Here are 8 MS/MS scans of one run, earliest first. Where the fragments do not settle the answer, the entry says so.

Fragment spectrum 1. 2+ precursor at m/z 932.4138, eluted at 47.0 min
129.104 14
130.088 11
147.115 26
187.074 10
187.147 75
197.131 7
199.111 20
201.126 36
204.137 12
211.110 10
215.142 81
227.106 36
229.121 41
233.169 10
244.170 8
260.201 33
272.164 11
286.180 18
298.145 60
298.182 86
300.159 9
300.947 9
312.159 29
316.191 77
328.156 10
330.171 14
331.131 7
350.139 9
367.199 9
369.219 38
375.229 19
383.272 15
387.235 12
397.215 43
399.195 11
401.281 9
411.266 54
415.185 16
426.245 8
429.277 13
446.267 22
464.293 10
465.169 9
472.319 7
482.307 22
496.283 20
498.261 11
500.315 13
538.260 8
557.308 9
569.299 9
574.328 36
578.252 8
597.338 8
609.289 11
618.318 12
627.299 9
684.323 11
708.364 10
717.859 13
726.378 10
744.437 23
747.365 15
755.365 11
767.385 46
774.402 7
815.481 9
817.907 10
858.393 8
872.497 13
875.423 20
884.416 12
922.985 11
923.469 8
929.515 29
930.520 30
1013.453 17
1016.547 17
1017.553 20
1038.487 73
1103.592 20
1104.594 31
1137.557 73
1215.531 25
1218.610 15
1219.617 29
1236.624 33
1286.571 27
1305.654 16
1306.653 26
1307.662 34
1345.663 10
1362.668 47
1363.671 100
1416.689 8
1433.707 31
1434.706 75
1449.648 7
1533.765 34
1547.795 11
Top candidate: ADIDYAW[Oxidation]EEADTTYGK (0.40); alternatively none of these (0.60)
Observed mass: 1862.813 Da
Ion assignments:
m/z 1286.571: y11
m/z 147.115: y1
m/z 1215.531: y10
m/z 1013.453: y9
m/z 415.185: b4
m/z 129.104: y1-H2O
m/z 204.137: y2
m/z 884.416: y8
m/z 755.365: y7
m/z 684.323: y6
m/z 130.088: y1-NH3
m/z 272.164: a3
m/z 187.074: b2
m/z 367.199: y3
m/z 300.159: b3
m/z 569.299: y5
m/z 578.252: b5
m/z 1449.648: y12

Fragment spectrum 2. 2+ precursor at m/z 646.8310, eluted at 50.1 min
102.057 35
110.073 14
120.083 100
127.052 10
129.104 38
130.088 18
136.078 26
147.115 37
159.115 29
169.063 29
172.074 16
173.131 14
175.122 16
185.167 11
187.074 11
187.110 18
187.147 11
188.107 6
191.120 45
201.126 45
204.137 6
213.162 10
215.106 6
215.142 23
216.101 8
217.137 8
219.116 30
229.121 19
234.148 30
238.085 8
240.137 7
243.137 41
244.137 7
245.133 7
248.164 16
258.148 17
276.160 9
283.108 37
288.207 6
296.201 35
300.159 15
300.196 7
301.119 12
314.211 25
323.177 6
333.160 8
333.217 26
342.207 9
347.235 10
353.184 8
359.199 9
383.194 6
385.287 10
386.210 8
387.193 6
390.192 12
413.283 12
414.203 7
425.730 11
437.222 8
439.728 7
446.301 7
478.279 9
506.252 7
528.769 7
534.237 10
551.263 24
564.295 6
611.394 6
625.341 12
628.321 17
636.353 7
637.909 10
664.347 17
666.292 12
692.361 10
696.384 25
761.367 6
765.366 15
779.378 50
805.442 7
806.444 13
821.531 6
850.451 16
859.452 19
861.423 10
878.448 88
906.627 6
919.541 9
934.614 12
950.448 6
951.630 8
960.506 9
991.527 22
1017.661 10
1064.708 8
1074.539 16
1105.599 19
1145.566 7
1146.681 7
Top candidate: FANTYAFMVTK (0.99)
Calculated monoisotopic mass: 1291.6271 Da; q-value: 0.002; Observed mass: 1291.647 Da; Residues the ladder does not order: F1-A2
Ion assignments:
m/z 120.083: imm(F)
m/z 191.120: a2
m/z 129.104: y1-H2O
m/z 147.115: y1
m/z 219.116: b2
m/z 136.078: imm(Y)
m/z 696.384: y6
m/z 859.452: y7
m/z 130.088: y1-NH3
m/z 248.164: y2
m/z 1074.539: y9
m/z 625.341: y5
m/z 347.235: y3
m/z 478.279: y4
m/z 960.506: y8
m/z 333.160: b3
m/z 528.769: y9-H2O²⁺
m/z 564.295: y10-H2O²⁺

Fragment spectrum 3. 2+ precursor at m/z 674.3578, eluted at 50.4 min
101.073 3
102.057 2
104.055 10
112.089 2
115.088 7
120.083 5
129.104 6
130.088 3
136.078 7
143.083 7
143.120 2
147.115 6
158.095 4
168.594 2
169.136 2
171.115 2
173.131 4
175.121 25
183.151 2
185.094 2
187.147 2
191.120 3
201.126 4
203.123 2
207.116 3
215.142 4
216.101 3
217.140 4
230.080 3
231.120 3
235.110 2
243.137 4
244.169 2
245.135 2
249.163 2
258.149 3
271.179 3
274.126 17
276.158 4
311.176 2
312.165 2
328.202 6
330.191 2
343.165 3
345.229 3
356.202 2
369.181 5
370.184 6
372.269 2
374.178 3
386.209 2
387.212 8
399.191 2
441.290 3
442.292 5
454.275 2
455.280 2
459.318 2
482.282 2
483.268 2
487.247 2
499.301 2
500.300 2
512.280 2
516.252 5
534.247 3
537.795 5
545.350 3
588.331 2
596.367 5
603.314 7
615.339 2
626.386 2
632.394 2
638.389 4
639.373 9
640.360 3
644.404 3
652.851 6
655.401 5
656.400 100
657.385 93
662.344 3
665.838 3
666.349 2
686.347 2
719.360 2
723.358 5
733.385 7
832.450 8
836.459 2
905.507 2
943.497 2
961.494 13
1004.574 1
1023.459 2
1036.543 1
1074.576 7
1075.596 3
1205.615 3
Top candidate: [Carbamyl]-VMIEVAKEEEK (0.80); alternatively none of these (0.20)
Observed mass: 1346.701 Da
Ion assignments:
m/z 274.126: b2
m/z 961.494: y8
m/z 104.055: imm(M)
m/z 387.212: b3
m/z 832.450: y7
m/z 115.088: a1
m/z 143.083: b1
m/z 603.314: y10²⁺
m/z 733.385: y6
m/z 1074.576: y9
m/z 129.104: y1-H2O
m/z 147.115: y1
m/z 537.795: y9²⁺
m/z 516.252: b4
m/z 276.158: y2
m/z 258.149: y2-H2O
m/z 534.247: y4
m/z 662.344: y5
m/z 130.088: y1-NH3
m/z 1205.615: y10
m/z 374.178: MIE internal
m/z 665.838: prec-NH3²⁺
m/z 943.497: b8
m/z 102.057: imm(E)

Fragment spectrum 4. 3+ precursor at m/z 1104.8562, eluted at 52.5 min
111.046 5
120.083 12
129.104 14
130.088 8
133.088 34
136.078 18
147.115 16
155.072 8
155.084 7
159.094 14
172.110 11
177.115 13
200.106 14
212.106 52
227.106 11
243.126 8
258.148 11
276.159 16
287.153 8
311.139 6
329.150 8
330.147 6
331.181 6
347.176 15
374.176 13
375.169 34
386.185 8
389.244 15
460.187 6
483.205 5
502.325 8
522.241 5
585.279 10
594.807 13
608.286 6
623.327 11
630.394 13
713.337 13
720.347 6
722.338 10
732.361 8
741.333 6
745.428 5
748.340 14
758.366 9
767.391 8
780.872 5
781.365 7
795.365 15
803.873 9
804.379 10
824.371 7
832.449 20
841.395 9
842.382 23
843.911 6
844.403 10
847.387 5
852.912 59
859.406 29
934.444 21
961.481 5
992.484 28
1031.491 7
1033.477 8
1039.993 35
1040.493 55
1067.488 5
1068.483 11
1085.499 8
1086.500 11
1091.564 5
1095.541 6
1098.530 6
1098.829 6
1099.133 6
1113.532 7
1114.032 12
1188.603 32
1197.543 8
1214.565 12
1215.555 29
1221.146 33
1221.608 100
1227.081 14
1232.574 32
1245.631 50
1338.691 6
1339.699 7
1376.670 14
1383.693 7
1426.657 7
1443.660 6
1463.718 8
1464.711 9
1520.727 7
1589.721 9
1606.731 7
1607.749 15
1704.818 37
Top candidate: QAWDKETPEFPNYPSGSMGPVC[Carbamidomethyl]SDQLLEK selected as M+2 (0.99)
Calculated monoisotopic mass: 3309.4958 Da; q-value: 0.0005; Observed mass: 3311.547 Da (M+2 peak); Residues the ladder does not order: Q1-A2, D4-E6, P8-E9, P11-N12
Ion assignments:
m/z 852.912: y16²⁺
m/z 1040.493: y19²⁺ isotope
m/z 212.106: PN internal
m/z 1245.631: y11
m/z 1704.818: y16
m/z 1039.993: y19²⁺
m/z 375.169: PNY internal
m/z 1188.603: y10
m/z 1232.574: b10
m/z 1215.555: b10-NH3
m/z 859.406: b7
m/z 992.484: y8
m/z 842.382: b7-NH3
m/z 934.444: y17²⁺
m/z 832.449: y7
m/z 136.078: imm(Y)
m/z 147.115: y1
m/z 276.159: y2
m/z 389.244: y3
m/z 795.365: b13-NH3²⁺
m/z 1607.749: y15
m/z 129.104: y1-H2O
m/z 159.094: imm(W)
m/z 200.106: b2
m/z 748.340: PEFPNY internal
m/z 1376.670: y12
m/z 630.394: y5
m/z 713.337: b12-H2O²⁺
m/z 594.807: y10²⁺
m/z 374.176: PEF internal
m/z 1214.565: b10-H2O
m/z 120.083: imm(F)
m/z 1114.032: y20²⁺ isotope
m/z 258.148: y2-H2O
m/z 1068.483: b9-NH3
m/z 227.106: PE internal
m/z 1086.500: b9 isotope
m/z 623.327: y11²⁺
m/z 172.110: a2
m/z 844.403: y16-NH3²⁺
m/z 804.379: y15²⁺
m/z 722.338: b12²⁺
m/z 841.395: b7-H2O
m/z 758.366: b6
m/z 1589.721: b13-NH3
m/z 803.873: b13²⁺
m/z 1464.711: y13 isotope
m/z 386.185: b3
m/z 329.150: PSGS internal
m/z 502.325: y4
m/z 1463.718: y13
m/z 732.361: y13²⁺
m/z 1033.477: b18²⁺
m/z 130.088: y1-NH3
m/z 1085.499: b9
m/z 155.084: GP internal
m/z 1426.657: b12-NH3
m/z 1520.727: y14
m/z 1606.731: b13
m/z 1113.532: y20²⁺
m/z 1031.491: y19-NH3²⁺
m/z 843.911: y16-H2O²⁺
m/z 741.333: b6-NH3
m/z 1443.660: b12
m/z 745.428: y6
m/z 522.241: FPNY internal
m/z 1091.564: y9
m/z 483.205: b4-H2O
m/z 1067.488: b9-H2O

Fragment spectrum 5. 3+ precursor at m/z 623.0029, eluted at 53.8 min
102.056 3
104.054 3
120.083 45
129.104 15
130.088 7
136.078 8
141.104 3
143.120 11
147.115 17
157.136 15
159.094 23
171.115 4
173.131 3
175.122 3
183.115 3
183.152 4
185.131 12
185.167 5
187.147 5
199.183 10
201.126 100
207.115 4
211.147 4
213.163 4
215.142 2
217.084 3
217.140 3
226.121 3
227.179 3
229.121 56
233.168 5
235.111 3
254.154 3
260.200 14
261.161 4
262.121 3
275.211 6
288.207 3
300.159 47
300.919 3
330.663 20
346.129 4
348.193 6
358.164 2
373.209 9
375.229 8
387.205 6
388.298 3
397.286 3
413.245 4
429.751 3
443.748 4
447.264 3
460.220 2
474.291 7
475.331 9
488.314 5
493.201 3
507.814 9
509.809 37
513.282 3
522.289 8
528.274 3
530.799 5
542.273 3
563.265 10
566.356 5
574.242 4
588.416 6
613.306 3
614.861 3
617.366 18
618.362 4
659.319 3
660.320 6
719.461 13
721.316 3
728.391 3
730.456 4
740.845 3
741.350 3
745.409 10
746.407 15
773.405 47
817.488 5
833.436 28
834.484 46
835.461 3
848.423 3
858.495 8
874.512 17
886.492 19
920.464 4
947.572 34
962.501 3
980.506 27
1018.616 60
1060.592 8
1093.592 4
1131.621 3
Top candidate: YRNEPLIFSEEIDLK selected as M+1 (0.99)
Calculated monoisotopic mass: 1864.9571 Da; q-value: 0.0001; Observed mass: 1865.987 Da (M+1 peak); Residues the ladder does not order: Y1-E4
Ion assignments:
m/z 773.405: b6
m/z 120.083: imm(F)
m/z 833.436: y7
m/z 980.506: y8
m/z 330.663: b5²⁺
m/z 886.492: b7
m/z 147.115: y1
m/z 129.104: y1-H2O
m/z 746.407: y6
m/z 260.200: y2
m/z 745.409: a6
m/z 563.265: b4
m/z 375.229: y3
m/z 858.495: a7
m/z 136.078: imm(Y)
m/z 130.088: y1-NH3
m/z 387.205: b6²⁺
m/z 660.320: b5
m/z 348.193: IFS internal
m/z 488.314: y4
m/z 443.748: b7²⁺
m/z 346.129: SEE internal
m/z 1093.592: y9
m/z 962.501: y8-H2O
m/z 728.391: y6-H2O
m/z 102.056: imm(E)
m/z 493.201: FSEE internal
m/z 358.164: EID internal

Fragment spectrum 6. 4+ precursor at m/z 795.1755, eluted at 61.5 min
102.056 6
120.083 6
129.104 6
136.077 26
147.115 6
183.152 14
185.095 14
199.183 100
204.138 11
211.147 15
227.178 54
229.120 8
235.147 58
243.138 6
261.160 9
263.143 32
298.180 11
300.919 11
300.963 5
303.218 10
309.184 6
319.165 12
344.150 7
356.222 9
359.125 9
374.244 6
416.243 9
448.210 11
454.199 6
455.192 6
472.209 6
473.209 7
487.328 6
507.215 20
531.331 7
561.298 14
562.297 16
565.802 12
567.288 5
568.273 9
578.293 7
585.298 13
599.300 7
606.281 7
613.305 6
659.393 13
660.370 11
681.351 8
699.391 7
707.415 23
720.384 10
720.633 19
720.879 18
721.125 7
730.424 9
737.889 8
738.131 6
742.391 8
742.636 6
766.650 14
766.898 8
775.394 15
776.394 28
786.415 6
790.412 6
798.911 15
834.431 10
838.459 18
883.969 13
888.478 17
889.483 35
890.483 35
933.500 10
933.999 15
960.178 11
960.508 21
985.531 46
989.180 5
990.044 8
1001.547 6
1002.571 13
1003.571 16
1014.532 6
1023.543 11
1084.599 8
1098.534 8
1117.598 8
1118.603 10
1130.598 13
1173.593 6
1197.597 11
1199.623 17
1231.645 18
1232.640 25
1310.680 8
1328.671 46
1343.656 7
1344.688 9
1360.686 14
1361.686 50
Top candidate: LPSPSMINEEVIVVAHDLTPSDTAQLDRK selected as M+2 (0.99)
Calculated monoisotopic mass: 3174.6231 Da; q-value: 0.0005; Observed mass: 3176.673 Da (M+2 peak); Residues the ladder does not order: L1-P2, P4-M6, I7-E10, H16-L18, P20-D22, L26-D27
Ion assignments:
m/z 1232.640: y11 isotope
m/z 960.508: y26³⁺ isotope
m/z 720.633: y26⁴⁺ isotope
m/z 720.879: y26⁴⁺ 2nd isotope
m/z 1231.645: y11
m/z 933.999: y17²⁺ isotope
m/z 211.147: b2
m/z 798.911: y14²⁺
m/z 183.152: a2
m/z 1130.598: y10
m/z 883.969: y16²⁺
m/z 659.393: y5
m/z 565.802: y10²⁺
m/z 298.180: b3
m/z 660.370: y18³⁺
m/z 960.178: y26³⁺
m/z 1023.543: b19²⁺
m/z 1197.597: b11
m/z 834.431: y15²⁺
m/z 720.384: y26⁴⁺
m/z 933.500: y17²⁺
m/z 303.218: y2
m/z 730.424: y6
m/z 416.243: y7²⁺
m/z 1310.680: b12
m/z 1098.534: b10
m/z 990.044: y18²⁺
m/z 721.125: y26⁴⁺ 3rd isotope
m/z 531.331: y4
m/z 147.115: y1
m/z 102.056: imm(E)
m/z 790.412: prec-NH3⁴⁺
m/z 1014.532: b19-H2O²⁺
m/z 613.305: b6
m/z 129.104: y1-H2O
m/z 989.180: y27³⁺

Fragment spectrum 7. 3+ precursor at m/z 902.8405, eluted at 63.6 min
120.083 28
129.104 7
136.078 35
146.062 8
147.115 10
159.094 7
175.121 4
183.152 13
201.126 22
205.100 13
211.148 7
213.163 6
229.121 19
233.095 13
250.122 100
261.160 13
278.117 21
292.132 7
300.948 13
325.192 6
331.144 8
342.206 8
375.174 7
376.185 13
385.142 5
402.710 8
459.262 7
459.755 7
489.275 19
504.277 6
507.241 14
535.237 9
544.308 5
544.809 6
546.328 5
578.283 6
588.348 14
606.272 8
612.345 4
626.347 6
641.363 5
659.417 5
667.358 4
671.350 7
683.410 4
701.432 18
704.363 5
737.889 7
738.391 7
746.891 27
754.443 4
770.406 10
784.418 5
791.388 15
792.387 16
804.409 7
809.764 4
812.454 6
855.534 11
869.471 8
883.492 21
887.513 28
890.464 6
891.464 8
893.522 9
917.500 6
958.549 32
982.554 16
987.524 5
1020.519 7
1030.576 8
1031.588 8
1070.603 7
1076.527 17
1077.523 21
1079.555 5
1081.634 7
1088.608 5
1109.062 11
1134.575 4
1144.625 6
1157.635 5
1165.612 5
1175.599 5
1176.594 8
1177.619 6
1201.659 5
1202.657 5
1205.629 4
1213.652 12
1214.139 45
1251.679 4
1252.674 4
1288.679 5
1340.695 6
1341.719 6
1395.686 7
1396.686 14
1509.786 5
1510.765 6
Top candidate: QAIQTLVDEGLLERKVGSGTYVAEK selected as M+2 (0.40); alternatively none of these (0.60)
Observed mass: 2705.500 Da (M+2 peak)
Ion assignments:
m/z 136.078: imm(Y)
m/z 147.115: y1
m/z 869.471: b8
m/z 917.500: b17-NH3²⁺
m/z 1288.679: y24²⁺
m/z 754.443: b7

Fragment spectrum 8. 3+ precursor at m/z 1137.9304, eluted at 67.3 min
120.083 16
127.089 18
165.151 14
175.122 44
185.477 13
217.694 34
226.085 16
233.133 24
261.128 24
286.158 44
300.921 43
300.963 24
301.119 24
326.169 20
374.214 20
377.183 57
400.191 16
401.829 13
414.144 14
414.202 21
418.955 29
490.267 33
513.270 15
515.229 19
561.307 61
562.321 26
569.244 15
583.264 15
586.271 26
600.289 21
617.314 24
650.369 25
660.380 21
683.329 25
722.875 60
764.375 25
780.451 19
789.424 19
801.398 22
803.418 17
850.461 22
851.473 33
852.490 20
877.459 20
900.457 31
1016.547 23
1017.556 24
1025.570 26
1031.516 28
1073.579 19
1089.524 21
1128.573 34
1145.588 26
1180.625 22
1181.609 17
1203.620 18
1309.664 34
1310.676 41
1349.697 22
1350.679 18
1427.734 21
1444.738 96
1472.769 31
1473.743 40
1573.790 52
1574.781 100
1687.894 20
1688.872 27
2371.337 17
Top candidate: LLFNEIM[Oxidation]PVEFPYLN[Deamidated]EPTTENLEVAISDR selected as M+1 (0.55); alternatively LLFNEIM[Oxidation]PVEFPYLNEPTTENLEVAISDR selected as M+2 (0.30)
Deamidation and a 13C precursor both add about 1 Da.
Observed mass: 3410.769 Da (M+1 peak)
Ion assignments, taking the likeliest candidate:
m/z 1574.781: y14 isotope
m/z 1444.738: y13
m/z 561.307: y5
m/z 722.875: y13²⁺
m/z 377.183: y3
m/z 1573.790: y14
m/z 175.122: y1
m/z 1128.573: y10-NH3
m/z 490.267: y4
m/z 1031.516: y18²⁺
m/z 1145.588: y10
m/z 1017.556: y9 isotope
m/z 1016.547: y9
m/z 1349.697: b11
m/z 1427.734: y13-NH3
m/z 660.380: y6
m/z 877.459: b7
m/z 374.214: PYL internal
m/z 789.424: y7
m/z 1073.579: b9
m/z 120.083: imm(F)

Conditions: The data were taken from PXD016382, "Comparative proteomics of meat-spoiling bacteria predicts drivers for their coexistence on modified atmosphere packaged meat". Conditions of this sample: material: bacterial cells; medium: meat simulation medium; time: exponential growth phase. The peptides result from digestion with trypsin. Data were collected with HCD fragmentation on Q Exactive HF-X.